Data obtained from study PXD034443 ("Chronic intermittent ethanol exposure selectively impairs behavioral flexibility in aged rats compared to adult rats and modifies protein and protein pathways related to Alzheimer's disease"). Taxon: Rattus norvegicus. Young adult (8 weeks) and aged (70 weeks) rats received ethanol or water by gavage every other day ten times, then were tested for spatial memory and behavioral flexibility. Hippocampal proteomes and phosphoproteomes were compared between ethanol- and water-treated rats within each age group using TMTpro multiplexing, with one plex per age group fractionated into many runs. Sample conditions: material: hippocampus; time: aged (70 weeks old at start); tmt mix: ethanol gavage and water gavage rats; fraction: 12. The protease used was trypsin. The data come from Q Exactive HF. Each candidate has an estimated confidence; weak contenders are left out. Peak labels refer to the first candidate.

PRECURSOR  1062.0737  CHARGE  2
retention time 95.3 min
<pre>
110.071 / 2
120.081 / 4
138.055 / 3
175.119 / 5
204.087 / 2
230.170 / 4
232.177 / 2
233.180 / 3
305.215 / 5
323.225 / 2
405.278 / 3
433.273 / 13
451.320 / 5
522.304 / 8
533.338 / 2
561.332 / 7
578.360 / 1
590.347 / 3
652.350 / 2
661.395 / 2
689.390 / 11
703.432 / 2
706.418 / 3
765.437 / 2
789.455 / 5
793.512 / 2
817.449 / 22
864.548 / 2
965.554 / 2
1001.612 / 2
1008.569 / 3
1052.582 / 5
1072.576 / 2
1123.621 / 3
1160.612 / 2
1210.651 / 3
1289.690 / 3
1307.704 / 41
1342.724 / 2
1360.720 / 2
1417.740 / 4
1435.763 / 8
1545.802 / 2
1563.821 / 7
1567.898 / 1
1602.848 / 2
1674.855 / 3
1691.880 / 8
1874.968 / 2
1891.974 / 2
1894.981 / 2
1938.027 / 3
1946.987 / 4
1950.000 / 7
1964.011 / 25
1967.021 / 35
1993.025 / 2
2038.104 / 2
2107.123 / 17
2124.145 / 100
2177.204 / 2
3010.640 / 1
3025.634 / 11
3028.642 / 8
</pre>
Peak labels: 175.119 is y1, 522.304 is y4, 433.273 is b1, 561.332 is b2, 689.390 is b3, 817.449 is b4, 1072.576 is b7, 1417.740 is y13-17, 1545.802 is y14-17, 405.278 is a1, 533.338 is a2, 661.395 is a3, 789.455 is a4, 120.081 is F immonium, 305.215 is intact tag
Likeliest peptide: [+304.2071]-QQQQPSASSILESLFR
Confidence: fairly high, 90%
PTMs: a TMTpro tag on the N-terminus
Elemental formula: C86[13C]7H152N24[15N]2O30
Precursor error: -0.7 ppm
Bond coverage: 7 of 15
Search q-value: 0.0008
Protein: ubiquitinyl hydrolase 1 (Usp24, A0A8I6A2B7)
Order not fixed by the main ion series: P5-A7, S8-E12, S13-F15